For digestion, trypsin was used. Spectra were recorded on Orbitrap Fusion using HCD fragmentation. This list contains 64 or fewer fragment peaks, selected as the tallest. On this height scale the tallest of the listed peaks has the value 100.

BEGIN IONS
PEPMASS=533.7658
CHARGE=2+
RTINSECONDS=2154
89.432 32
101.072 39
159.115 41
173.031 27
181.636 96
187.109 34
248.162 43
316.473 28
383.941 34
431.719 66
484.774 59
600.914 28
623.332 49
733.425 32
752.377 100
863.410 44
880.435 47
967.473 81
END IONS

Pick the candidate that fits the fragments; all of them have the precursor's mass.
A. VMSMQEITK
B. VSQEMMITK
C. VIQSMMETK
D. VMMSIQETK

B

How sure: firm
Labelled peaks: 248.162 y2, 623.332 y5, 752.377 y6, 880.435 y7, 967.473 y8, 187.109 b2, 863.410 y7-NH3, 431.719 y7-H2O++, 159.115 a2, 101.072 Imm-Q